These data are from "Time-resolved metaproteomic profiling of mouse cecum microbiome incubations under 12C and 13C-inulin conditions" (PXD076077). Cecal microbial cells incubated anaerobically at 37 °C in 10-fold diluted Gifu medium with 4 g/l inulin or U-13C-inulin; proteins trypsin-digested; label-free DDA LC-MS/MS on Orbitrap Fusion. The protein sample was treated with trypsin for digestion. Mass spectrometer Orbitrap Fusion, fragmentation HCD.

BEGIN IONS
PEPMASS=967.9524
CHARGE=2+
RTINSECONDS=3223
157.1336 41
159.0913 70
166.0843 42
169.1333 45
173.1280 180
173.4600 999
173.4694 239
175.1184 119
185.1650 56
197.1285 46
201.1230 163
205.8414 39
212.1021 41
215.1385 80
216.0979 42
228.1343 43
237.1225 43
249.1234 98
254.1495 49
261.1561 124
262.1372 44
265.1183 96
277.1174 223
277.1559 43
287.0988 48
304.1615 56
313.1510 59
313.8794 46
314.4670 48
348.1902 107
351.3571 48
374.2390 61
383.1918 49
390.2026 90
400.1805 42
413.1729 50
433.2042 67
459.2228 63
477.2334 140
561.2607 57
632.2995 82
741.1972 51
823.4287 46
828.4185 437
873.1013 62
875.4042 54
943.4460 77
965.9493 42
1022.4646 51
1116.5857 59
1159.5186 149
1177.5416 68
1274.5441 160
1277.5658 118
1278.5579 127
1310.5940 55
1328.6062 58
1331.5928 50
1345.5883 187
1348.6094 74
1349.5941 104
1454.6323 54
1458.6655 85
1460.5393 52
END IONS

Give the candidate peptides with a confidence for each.
TVFELADTDDPVAQEER
Conf.: 99%

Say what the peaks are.
- a2, 173.13
- y1, 175.12
- b2, 201.12
- y2, 304.16
- b3, 348.19
- int. DPVA, 383.19
- int. FEL, 390.20
- y3, 433.20
- b4-H2O, 459.22
- b4, 477.23
- y4, 561.26
- y5, 632.30
- y7, 828.42
- y8, 943.45
- y10, 1159.52
- y11, 1274.54
- y12, 1345.59
- y13, 1458.67

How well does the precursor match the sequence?
The error is -0.1 ppm relative to the theoretical m/z of 967.9525.

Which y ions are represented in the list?
y1, y2, y3, y4, y5, y7, y8, y10, y11, y12 and y13.

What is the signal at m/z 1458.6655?
Identity of m/z 1458.6655: y13 - the last 13 residues (LADTDDPVAQEER), charge 1+.

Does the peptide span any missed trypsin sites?
Count: 0.